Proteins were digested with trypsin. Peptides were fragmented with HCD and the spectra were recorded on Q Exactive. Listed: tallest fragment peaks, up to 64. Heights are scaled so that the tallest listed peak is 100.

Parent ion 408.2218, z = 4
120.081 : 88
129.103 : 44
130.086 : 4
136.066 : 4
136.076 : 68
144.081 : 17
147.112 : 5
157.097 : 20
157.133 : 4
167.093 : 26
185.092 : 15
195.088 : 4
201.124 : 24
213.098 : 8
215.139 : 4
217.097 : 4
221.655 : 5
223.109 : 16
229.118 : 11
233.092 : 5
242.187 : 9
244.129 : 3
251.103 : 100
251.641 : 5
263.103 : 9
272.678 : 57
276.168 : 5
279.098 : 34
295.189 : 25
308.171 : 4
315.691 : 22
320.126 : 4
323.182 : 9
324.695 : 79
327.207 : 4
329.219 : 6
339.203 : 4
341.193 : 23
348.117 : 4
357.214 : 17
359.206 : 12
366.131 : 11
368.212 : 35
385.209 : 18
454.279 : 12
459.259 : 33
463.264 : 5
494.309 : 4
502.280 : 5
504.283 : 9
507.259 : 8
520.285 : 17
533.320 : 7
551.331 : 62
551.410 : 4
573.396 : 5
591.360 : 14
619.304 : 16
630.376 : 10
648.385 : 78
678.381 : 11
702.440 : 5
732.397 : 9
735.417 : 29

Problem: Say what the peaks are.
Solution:
y1 +K 147.112
y2 +H(+57.02) 341.193
y3 +L 454.279
y4 +P 551.331
y4(2+) 276.168
y5 +P 648.385
y5(2+) 324.695
y6 +S 735.417
y6(2+) 368.212
y8(2+) +DY 507.259
b2 +LK 242.187
b3 +D 357.214
b6 +LFD 732.397
y1-H2O 129.103
y1-NH3 130.086
y2-H2O 323.182
y4-H2O 533.320
y6-H2O(2+) 359.206
b3-H2O 339.203
a3 329.219
internal SP-CO 157.097
internal SP 185.092
internal DL-CO 201.124
internal YS-CO 223.109
internal DL 229.118
internal YS-H2O 233.092
internal KD 244.129
internal YS 251.103
internal FD 263.103
internal DY 279.098
internal LH(+57.02) 308.171
internal DYS-H2O 348.117
internal DYS 366.131
internal PPLH(+57.02) 502.280
internal KDLF 504.283
imm. F 120.081
imm. Y 136.076

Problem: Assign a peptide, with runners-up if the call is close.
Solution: LKDLFDYSPPLH(+57.02)K
Posterior probability: 90%

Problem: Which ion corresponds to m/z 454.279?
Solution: Assignment for m/z 454.279: y3, i.e. the last 3 residues (LHK), charge 1+.

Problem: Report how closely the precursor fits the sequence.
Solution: Error +1.1 ppm vs. calculated m/z 408.2213.

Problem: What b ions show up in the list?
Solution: b2, b3 and b6.